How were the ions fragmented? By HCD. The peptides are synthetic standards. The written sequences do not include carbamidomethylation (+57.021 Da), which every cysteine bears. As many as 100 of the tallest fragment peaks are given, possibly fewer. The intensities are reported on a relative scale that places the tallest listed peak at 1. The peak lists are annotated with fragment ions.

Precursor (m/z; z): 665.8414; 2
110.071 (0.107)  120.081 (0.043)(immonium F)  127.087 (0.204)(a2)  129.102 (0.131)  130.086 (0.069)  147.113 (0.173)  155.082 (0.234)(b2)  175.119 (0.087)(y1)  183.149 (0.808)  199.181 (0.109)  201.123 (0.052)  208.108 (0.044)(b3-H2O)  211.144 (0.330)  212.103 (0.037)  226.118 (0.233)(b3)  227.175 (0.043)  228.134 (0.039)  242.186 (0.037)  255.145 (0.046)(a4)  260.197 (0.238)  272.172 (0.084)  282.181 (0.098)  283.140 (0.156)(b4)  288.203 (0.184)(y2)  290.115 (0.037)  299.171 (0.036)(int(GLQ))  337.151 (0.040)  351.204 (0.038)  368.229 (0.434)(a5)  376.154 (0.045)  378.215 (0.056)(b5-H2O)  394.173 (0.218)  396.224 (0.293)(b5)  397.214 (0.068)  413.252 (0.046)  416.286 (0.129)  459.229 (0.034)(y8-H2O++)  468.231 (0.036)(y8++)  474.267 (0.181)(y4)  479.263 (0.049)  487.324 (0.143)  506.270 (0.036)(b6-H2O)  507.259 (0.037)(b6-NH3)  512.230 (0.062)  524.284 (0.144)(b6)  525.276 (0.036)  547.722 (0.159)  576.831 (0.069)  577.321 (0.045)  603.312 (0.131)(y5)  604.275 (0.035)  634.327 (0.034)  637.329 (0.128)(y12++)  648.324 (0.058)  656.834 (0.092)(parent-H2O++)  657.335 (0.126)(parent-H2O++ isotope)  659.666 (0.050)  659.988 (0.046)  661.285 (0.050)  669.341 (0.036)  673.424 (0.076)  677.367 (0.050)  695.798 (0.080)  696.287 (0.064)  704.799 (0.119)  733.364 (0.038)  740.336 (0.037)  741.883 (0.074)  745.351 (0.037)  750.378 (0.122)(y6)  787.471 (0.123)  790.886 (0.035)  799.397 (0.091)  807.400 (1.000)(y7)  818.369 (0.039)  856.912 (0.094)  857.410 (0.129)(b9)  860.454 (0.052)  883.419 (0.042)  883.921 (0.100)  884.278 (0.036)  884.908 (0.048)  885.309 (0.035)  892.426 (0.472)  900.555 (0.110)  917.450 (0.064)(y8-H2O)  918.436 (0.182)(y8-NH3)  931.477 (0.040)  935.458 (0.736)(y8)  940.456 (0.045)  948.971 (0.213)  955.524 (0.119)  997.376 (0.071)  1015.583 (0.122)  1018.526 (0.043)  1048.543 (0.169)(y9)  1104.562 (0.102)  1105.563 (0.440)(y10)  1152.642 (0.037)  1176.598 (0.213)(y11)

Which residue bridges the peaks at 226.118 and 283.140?
The interval measures 57.022 and matches glycine (G), residue mass 57.021.

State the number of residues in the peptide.
The peptide has 13 residues.

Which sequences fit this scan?
GPAGLQGFEGELR
Estimated probability: 99%

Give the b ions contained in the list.
b2, b3, b4, b5, b6 and b9.